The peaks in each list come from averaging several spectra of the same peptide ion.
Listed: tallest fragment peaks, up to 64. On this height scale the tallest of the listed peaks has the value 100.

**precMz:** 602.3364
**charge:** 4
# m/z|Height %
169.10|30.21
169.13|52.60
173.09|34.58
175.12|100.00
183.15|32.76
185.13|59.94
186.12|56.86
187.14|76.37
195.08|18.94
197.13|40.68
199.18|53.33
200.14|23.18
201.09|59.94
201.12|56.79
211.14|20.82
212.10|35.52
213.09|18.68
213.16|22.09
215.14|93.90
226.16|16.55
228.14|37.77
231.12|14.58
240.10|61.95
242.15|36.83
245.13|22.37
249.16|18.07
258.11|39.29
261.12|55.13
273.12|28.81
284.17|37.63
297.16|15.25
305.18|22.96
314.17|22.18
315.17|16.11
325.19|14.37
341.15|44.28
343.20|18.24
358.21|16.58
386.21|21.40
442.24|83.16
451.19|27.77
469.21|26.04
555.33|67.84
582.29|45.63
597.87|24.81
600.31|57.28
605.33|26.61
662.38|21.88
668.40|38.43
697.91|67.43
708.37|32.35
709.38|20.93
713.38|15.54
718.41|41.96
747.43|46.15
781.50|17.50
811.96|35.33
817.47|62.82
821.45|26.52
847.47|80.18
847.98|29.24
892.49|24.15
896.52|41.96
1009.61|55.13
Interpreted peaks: 284.17 y2+; 442.24 y4+; 555.33 y5+; 668.40 y6+; 781.50 y7+; 896.52 y8+; 1009.61 y9+; 597.87 y11++; 662.38 y12++; 697.91 y13++; 747.43 y14++; 811.96 y15++; 847.47 y16++; 258.11 b2+; 600.31 b5+; 713.38 b6+; 240.10 b2-H2O+; 341.15 b3-H2O+; 469.21 b4-H2O+; 582.29 b5-H2O+; 297.16 int(EGK-H2O); 314.17 int(LAE); 315.17 int(EGK); 325.19 int(TQI-H2O); 343.20 int(TQI); 386.21 int(AEGK); 847.98 y16++ 13C
Ranking:
#1 EQTQILAEVAEGKIDILIGTHK - 0.99
Modified residues: none
Chemical formula: C106H180N28O35
Share of listed intensity explained: 42%
Cleavages seen: 15 of 21
Source protein: Transcription-repair-coupling factor (mfd, P30958)
Location: 691-712
Protein's organism: Escherichia coli
Stretches of unproven order: E1-Q2, T3-I5, G12-K13, G19-T20, H21-K22

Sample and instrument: The sample comes from Escherichia coli. Fragmented by HCD.